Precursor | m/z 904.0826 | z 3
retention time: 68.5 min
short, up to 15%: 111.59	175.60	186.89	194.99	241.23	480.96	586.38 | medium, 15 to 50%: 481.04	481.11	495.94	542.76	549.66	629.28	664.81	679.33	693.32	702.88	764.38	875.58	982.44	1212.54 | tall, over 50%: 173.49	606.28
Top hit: RVEHNQSYS[Formyl]QAGITETEWTSGSSK 15%; or RVEHNQS[Formyl]YSQAGITETEWTSGSSK 15%; or [Formyl]-RVEHNQSYSQAGITETEWTSGSSK 5%
Same sequence; the site is what is uncertain.
Observed mass: 2709.226 Da
Ions assigned (first sequence): y9 at 982.44, y11 at 1212.54, b6 at 764.38, b10²⁺ at 629.28, b11²⁺ at 664.81, b12²⁺ at 693.32

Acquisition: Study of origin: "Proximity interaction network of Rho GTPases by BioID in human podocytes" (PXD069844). This one is from Homo sapiens. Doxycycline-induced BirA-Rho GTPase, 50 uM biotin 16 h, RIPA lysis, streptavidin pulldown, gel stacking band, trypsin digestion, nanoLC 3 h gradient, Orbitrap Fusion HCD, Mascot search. Experimental condition: material: immortalized podocytes, streptavidin pulldown; treatment: BioID bait Rac1; genotype: nucleotide-free mutant. Protein cleavage by trypsin. Acquisition was done on Orbitrap Fusion.